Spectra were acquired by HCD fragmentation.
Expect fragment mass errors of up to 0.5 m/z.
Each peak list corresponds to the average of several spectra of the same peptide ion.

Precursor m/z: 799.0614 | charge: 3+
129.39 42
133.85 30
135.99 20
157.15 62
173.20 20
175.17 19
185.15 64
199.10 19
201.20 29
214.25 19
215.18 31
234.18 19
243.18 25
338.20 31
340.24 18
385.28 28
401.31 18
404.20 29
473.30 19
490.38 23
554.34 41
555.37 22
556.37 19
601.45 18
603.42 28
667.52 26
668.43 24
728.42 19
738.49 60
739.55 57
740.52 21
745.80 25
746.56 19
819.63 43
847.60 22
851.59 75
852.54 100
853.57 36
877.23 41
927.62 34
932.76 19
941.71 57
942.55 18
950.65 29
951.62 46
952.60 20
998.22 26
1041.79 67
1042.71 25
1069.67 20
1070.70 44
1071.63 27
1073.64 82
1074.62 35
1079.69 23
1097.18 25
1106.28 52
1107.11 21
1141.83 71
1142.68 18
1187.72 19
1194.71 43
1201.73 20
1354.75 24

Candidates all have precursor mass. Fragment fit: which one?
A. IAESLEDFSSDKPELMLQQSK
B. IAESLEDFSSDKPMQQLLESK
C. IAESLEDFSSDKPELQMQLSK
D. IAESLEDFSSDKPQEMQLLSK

A. Matched b and y ions per candidate: 19 for A, 16 for B, 17 for C and 16 for D.

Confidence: near certain
Ion assignments: {"157.15": "a2", "185.15": "b2", "234.18": "y2", "401.31": "b4", "473.30": "y4-NH3", "490.38": "y4", "601.45": "y10^2", "603.42": "y5", "745.80": "y13^2", "819.63": "y14^2", "847.60": "y7", "877.23": "y15^2", "941.71": "y16^2", "998.22": "y17^2", "1041.79": "y18^2", "1073.64": "y9", "1074.62": "y9 13C", "1079.69": "b10", "1097.18": "y19-H2O^2", "1106.28": "y19^2", "1141.83": "y20^2", "1194.71": "b11", "1201.73": "y10"}